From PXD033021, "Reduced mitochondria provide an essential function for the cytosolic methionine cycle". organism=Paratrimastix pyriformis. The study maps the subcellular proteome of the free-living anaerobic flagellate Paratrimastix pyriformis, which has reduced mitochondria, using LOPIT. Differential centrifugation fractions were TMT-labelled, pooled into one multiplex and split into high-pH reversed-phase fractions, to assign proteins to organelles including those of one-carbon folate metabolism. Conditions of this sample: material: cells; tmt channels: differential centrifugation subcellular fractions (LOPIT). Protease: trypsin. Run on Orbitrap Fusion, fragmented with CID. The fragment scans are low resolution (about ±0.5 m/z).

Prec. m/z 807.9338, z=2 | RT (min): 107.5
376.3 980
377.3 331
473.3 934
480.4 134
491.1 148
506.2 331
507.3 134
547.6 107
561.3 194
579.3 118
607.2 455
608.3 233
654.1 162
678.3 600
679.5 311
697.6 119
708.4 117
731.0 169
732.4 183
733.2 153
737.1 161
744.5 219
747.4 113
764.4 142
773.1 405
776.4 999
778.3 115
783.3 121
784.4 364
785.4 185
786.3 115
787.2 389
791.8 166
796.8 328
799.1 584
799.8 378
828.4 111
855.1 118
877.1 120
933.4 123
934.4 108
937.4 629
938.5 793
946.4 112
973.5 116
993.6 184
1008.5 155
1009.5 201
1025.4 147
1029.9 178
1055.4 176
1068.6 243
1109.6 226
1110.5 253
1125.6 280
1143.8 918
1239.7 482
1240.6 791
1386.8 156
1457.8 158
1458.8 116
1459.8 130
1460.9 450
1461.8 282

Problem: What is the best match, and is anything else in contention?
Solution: [+229.1629]-FETAPWYDK[+229.1629] (99%)

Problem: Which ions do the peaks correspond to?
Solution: 376.3 (y1), 491.1 (y2), 937.4 (y5), 1008.5 (y6), 1109.6 (y7), 506.2 (b2), 607.2 (b3), 678.3 (b4), 1239.7 (b8), 579.3 (a3), 747.4 (a5), 933.4 (a6), 799.1 (prec-H2O^2), 799.8 (prec-NH3^2), 377.3 (y1 isotope), 507.3 (b2 isotope), 608.3 (b3 isotope), 679.5 (b4 isotope)

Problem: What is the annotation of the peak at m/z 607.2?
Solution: It is b3 at m/z 607.2: the first 3 residues (FET), charge 1+.

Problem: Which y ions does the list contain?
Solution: y1, y2, y5, y6 and y7.